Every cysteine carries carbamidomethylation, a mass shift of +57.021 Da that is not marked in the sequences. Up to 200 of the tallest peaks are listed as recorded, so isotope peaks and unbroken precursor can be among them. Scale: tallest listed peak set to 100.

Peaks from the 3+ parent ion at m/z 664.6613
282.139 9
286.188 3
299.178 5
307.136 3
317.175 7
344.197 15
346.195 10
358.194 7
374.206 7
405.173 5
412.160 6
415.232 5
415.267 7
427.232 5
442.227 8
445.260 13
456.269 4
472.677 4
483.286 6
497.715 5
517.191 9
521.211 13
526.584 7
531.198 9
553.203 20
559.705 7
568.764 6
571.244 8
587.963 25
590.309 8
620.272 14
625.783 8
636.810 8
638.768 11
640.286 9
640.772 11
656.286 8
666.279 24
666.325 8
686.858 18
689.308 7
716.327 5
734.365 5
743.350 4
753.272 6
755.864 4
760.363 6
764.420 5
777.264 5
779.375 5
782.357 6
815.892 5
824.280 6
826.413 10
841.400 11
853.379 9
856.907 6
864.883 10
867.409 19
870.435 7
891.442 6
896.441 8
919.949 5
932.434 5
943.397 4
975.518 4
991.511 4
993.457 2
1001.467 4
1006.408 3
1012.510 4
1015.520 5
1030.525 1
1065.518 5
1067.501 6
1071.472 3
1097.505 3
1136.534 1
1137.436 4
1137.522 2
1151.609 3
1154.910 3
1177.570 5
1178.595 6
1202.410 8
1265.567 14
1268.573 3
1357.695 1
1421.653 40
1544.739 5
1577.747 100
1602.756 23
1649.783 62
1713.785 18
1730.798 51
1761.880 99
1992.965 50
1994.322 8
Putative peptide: MVLAGVGVEHEHLVDCAR
Match confidence: very strong
Elemental formula: C84H138N26O26S2
Monoisotopic mass: 1990.9717 Da
Precursor mass error: -4.8 ppm
Intensity explained: 35%
Bonds covered: 9 of 17
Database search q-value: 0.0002
From protein: Mitochondrial-processing peptidase subunit alpha (PMPCA, Q10713)
Residues: 251-268
Organism: Homo sapiens
Neutral mass: 1990.962 Da
Order not fixed by the main ion series: M1-V2, G5-V6, G7-V8, H10-E11, H12-L13, D15-R18
Labelled peaks: 344.197 [b3] | 415.232 [b4] | 521.211 [y4] | 568.764 [y9(2+)] | 587.963 [y16(3+)] | 620.272 [y5] | 686.858 [b13(2+)] | 716.327 [y6-17] | 815.892 [y15-18(2+)] | 853.379 [y7-17] | 870.435 [y7] | 975.518 [b10-18] | 1136.534 [y9] | 1265.567 [y10] | 1421.653 [y12] | 1577.747 [y14] | 1761.880 [y16]

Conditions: Organism(s): Homo sapiens. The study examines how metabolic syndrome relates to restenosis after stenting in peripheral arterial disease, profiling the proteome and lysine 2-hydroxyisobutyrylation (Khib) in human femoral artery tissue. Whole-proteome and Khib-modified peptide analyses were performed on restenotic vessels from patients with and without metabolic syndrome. Cleavage enzyme: trypsin. The instrument used was timsTOF Pro. The software merged each recognised isotope cluster into one peak at charge 1.